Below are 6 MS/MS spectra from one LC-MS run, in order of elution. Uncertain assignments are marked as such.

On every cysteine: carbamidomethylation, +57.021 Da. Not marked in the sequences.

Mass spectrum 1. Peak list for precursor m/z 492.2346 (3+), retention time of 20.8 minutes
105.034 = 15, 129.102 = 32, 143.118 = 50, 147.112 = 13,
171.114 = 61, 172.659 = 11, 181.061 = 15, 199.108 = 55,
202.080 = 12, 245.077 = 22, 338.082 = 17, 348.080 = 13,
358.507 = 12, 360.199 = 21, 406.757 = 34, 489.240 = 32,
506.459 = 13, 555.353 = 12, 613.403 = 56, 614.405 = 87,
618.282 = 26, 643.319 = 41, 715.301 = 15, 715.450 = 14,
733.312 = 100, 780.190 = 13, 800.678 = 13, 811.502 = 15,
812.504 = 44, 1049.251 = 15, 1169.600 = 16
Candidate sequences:
1) NKGAASGGVDEENAR [0.90]
Modified residues: none
Error: +0.8 ppm
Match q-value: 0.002
Organism: Chlamydomonas reinhardtii
Ion assignments:
360.20	y3
489.24	y4
618.28	y5
733.31	y6
643.32	b8
715.30	y6-H2O
202.08	internal-SGG

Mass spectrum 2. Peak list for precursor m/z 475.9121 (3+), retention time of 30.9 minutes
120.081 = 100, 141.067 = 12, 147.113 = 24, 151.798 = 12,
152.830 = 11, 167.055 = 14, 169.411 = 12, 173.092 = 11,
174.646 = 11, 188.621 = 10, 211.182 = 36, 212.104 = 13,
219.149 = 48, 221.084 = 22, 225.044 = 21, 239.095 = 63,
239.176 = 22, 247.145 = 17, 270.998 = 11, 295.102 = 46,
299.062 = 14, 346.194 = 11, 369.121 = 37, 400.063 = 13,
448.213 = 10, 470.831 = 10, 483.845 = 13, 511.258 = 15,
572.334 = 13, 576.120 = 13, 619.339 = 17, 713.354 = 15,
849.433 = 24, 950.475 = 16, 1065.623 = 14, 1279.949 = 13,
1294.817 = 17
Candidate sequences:
1) VFGTATTESEQKK [0.99]
Modified residues: none
Error: -0.2 ppm
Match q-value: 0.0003
Organism: Chlamydomonas reinhardtii
Ion assignments:
147.11	y1
619.34	y5
849.43	y7
950.48	y8
511.26	y9²⁺
247.15	b2
219.15	a2
120.08	imm. F

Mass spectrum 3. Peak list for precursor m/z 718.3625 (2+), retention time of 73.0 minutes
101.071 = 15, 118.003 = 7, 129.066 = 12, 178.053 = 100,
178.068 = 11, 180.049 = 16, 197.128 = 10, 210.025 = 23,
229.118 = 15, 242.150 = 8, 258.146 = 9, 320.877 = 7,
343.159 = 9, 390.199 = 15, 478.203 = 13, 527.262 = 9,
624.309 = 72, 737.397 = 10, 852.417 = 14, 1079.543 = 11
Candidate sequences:
1) GALDGGLDIPHNEK [0.99]
Modified residues: none
Error: +0.1 ppm
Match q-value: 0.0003
Organism: Chlamydomonas reinhardtii
Ion assignments:
390.20	y3
527.26	y4
624.31	y5
737.40	y6
852.42	y7
1079.54	y10
129.07	b2
242.15	b3
258.15	y2-H2O
101.07	a2
229.12	internal-LD
343.16	internal-LDGG
478.20	internal-PHNE

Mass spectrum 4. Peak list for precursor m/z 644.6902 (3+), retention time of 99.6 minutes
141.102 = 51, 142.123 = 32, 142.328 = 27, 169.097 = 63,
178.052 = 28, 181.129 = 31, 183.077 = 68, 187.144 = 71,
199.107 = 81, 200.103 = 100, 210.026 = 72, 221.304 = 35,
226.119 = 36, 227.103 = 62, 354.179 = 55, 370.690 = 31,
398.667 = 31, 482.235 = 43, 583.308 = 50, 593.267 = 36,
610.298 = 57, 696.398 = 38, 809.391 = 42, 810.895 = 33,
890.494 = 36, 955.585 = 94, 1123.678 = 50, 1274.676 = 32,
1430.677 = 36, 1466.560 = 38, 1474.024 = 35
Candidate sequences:
1) AQPQQQQPAPATELALLK [0.60]
2) something else [0.40]
Ion assignments:
187.14	y3²⁺
955.59	y9
1123.68	y11
200.10	b2
809.39	b7
183.08	b2-NH3
354.18	internal-QPQ
482.24	internal-QPQQ
583.31	internal-PATELA
610.30	internal-PQQQQ

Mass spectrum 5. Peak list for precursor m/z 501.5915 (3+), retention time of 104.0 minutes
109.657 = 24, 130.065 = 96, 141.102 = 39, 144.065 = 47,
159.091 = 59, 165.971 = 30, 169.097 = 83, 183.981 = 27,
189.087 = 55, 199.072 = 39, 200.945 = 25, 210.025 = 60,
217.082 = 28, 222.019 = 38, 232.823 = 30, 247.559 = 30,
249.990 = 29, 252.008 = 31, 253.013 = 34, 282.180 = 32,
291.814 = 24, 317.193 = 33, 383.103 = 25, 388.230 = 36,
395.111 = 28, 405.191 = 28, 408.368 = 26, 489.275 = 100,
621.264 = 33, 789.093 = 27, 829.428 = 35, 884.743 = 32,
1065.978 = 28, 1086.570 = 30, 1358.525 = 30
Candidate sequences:
1) DTSAPAIATWTAAAR [0.90]
Modified residues: none
Error: +0.1 ppm
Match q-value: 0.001
Organism: Chlamydomonas reinhardtii
Ion assignments:
317.19	y3
388.23	y4
489.28	y5
217.08	b2
829.43	y8-H2O
199.07	b2-H2O
189.09	a2
282.18	internal-PAI
159.09	imm. W

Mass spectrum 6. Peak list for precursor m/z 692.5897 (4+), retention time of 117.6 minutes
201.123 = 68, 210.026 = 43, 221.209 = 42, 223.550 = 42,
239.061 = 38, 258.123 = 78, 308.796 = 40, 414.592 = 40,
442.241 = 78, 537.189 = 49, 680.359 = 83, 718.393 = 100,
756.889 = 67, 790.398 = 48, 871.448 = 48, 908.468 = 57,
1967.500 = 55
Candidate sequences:
1) LAWAMGPGGGEEVGAAHLMDVPQSMKK [0.60]
2) something else [0.40]
Ion assignments:
718.39	y6
756.89	y14²⁺
442.24	b4

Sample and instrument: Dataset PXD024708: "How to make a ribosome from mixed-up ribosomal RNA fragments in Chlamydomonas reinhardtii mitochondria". The sample comes from Chlamydomonas reinhardtii. The study characterises the mitochondrial ribosome of the green alga Chlamydomonas reinhardtii by biochemistry, cryo-EM, cryo-ET and amiRNA knockdowns. Mitoribosomes were isolated from purified mitochondria by sucrose density gradients, and gradient fractions were analysed by nanoLC-MS/MS to identify their protein composition. Only one run is deposited here. Methanol/ammonium acetate precipitation, DTT reduction, iodoacetamide alkylation, trypsin digestion; nanoLC (C18, 160 min gradient) on Q Exactive Plus, positive mode DDA, HCD top10. Digestion protease: trypsin.